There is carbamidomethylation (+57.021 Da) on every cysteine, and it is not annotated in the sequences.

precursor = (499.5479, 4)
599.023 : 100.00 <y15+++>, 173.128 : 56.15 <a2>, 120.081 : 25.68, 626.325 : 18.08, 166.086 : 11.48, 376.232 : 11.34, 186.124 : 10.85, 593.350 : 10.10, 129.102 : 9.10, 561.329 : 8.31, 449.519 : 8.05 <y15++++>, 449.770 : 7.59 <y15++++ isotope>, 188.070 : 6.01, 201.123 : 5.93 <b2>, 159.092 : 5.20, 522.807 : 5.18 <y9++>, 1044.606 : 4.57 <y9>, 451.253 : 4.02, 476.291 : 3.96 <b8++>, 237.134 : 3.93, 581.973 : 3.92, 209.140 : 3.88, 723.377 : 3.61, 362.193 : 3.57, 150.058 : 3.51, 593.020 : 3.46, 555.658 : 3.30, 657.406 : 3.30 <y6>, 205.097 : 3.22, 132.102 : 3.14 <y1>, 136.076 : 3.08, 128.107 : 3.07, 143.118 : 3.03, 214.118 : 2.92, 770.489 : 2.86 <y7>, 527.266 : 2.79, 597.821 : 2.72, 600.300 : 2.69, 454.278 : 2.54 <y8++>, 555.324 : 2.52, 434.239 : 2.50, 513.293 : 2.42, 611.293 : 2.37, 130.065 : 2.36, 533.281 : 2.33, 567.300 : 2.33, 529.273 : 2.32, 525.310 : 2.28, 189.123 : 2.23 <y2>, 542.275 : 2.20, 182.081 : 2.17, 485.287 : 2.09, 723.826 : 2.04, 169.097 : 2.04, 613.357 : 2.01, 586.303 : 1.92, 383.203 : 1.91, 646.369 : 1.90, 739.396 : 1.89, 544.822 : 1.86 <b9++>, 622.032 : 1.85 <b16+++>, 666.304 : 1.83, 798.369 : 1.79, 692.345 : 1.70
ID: SIPILRRDHHIQRAIGL
Certainty: fairly high, 90%
Close rivals: none
PTMs: none; Elemental formula: C88H151N31O22; Matched intensity: 49%; Bonds covered: 7 of 16; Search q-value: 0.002

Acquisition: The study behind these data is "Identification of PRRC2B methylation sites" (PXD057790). The biological material was derived from Homo sapiens. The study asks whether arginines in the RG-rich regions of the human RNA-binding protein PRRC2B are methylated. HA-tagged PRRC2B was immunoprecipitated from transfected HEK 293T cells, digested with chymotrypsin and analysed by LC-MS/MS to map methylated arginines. Anti-HA immunoprecipitation from HEK 293T cells; S-trap digestion with chymotrypsin, reduction and alkylation, Oasis HLB cleanup; nanoAcquity nanoLC on Q Exactive Plus, DDA Top10; Proteome Discoverer search for arginine methylation. Recorded for this sample: strain: HEK 293T; extract: chymotrypsin digest. Protease used: chymotrypsin. Fragmentation mode: HCD.